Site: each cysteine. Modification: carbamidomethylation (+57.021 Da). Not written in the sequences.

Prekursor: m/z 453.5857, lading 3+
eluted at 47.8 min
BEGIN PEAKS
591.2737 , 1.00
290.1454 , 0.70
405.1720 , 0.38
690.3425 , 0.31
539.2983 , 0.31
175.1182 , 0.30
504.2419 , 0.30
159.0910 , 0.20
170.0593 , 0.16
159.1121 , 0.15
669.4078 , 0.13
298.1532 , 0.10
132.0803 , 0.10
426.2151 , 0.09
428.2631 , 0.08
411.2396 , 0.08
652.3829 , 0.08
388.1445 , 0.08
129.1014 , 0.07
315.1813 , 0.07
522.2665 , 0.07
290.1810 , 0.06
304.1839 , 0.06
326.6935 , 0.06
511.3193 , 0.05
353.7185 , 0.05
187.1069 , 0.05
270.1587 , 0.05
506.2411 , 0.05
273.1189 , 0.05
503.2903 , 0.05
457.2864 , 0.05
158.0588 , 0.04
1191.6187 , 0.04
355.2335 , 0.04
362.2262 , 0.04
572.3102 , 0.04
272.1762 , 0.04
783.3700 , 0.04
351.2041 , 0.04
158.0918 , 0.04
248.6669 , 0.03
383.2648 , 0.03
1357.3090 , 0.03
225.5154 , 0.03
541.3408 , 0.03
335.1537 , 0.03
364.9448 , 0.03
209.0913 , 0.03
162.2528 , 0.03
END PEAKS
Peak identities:
- 175.1182: y1+ +R
- 290.1454: y2+ +D
- 405.1720: y3+ +D
- 504.2419: y4+ +V
- 591.2737: y5+ +S
- 690.3425: y6+ +V
- 315.1813: b2+ +WK
- 158.0918: b2++
- 428.2631: b3+ +L
- 541.3408: b4+ +L
- 669.4078: b5+ +Q
- 273.1189: y2-NH3+
- 388.1445: y3-NH3+
- 298.1532: b2-NH3+
- 411.2396: b3-NH3+
- 652.3829: b5-NH3+
- 326.6935: b5-NH3++
- 159.1121: internal VS-CO
- 187.1069: internal VS
- 355.2335: internal LLQ
- 159.0910: immonium W
Call: WKLLQVSVDDR (high, 99%)
Calculated monoisotopic mass: 1357.7354 Da; Intensity explained: 71%; Species: Homo sapiens; Residues the ladder does not order: W1-K2

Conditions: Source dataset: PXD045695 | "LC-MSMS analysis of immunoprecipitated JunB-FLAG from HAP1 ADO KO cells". Organism(s): Homo sapiens. The study asks whether N-terminal cysteine proteins are acetylated by NatA or oxidised by the oxygen-sensing enzyme ADO. Here, FLAG-tagged JunB was immunoprecipitated from ADO knockout HAP1 cells treated with control siRNA or siRNA against NAA10 or NAA20, with two biological replicates each. The JunB N-terminal acetylation status was then determined by LC-MS/MS. Flag-Trap immunoprecipitation of JUNB-FLAG, on-bead reduction (DTT), alkylation (chloroacetamide), overnight Arg-C digestion, C18 desalting; nanoLC (Ultimate 3000, EASY-spray) coupled to Orbitrap Eclipse, label-free DDA. Experimental condition: strain: HAP1; material: cells; genotype: ADO knockout, transfected with JUNB-FLAG plasmid; health: chronic myelogenous leukemia derived cell line; treatment: non-targeting control siRNA; dose: 25 nM siRNA; medium: IMDM; extract: JUNB-FLAG immunoprecipitation (Flag-Trap), Arg-C digest. Measured on Orbitrap Eclipse (HCD).